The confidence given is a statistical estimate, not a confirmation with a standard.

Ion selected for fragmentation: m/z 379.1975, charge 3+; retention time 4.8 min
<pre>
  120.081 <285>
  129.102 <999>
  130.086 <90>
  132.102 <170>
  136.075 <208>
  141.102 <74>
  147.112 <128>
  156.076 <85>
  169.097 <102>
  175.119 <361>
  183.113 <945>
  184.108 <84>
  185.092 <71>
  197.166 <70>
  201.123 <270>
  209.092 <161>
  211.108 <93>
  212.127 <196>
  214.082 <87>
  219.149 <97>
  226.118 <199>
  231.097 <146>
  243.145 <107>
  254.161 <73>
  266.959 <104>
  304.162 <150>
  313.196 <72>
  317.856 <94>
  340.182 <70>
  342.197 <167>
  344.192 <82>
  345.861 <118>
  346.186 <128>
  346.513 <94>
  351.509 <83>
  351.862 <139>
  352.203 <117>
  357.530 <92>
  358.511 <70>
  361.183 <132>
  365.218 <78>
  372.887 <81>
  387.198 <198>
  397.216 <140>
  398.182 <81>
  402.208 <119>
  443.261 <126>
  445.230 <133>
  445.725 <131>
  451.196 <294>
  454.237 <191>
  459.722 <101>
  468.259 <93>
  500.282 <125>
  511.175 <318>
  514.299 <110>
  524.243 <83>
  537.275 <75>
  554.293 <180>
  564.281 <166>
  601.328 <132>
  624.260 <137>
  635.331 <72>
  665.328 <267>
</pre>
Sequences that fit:
  EVNKTLM[+15.9949]ER	very high, 99%
Mods: oxidation on M7
Chemical formula: C46H82N14O17S
Precursor mass error: +0.3 ppm
Bond coverage: 7 of 8
Protein's organism: Homo sapiens
Observed mass: 1134.571 Da
Residues whose order the peaks leave open: E1-V2
Assigned peaks:
<pre>
  120.081 <285> unassigned
  129.102 <999> unassigned
  130.086 <90> unassigned
  132.102 <170> unassigned
  136.075 <208> unassigned
  141.102 <74> unassigned
  147.112 <128> unassigned
  156.076 <85> unassigned
  169.097 <102> unassigned
  175.119 <361> y(1)
  183.113 <945> unassigned
  184.108 <84> unassigned
  185.092 <71> unassigned
  197.166 <70> unassigned
  201.123 <270> a(2)
  209.092 <161> unassigned
  211.108 <93> b(2)-H2O
  212.127 <196> unassigned
  214.082 <87> unassigned
  219.149 <97> unassigned
  226.118 <199> unassigned
  231.097 <146> unassigned
  243.145 <107> unassigned
  254.161 <73> unassigned
  266.959 <104> unassigned
  304.162 <150> y(2)
  313.196 <72> unassigned
  317.856 <94> unassigned
  340.182 <70> unassigned
  342.197 <167> unassigned
  344.192 <82> internal NKT
  345.861 <118> unassigned
  346.186 <128> unassigned
  346.513 <94> unassigned
  351.509 <83> unassigned
  351.862 <139> unassigned
  352.203 <117> unassigned
  357.530 <92> unassigned
  358.511 <70> unassigned
  361.183 <132> unassigned
  365.218 <78> y(6)-CH4SO²⁺
  372.887 <81> unassigned
  387.198 <198> y(3)-CH4SO
  397.216 <140> y(6)²⁺
  398.182 <81> unassigned
  402.208 <119> unassigned
  443.261 <126> internal VNKT
  445.230 <133> y(7)-H2O²⁺
  445.725 <131> y(7)-NH3²⁺
  451.196 <294> y(3)
  454.237 <191> y(7)²⁺
  459.722 <101> unassigned
  468.259 <93> unassigned
  500.282 <125> y(4)-CH4SO
  511.175 <318> unassigned
  514.299 <110> unassigned
  524.243 <83> unassigned
  537.275 <75> unassigned
  554.293 <180> b(5)-H2O
  564.281 <166> y(4)
  601.328 <132> y(5)-CH4SO
  624.260 <137> unassigned
  635.331 <72> unassigned
  665.328 <267> y(5)
</pre>

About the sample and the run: organism=Homo sapiens. Sample details: strain: LP-1; material: cell line MHC class I immunopeptides; extract: 50% acetonitrile C18 elution. Measurement was carried out with no protease digestion. The peptide ions were fragmented by HCD; the mass spectrometer was Q Exactive.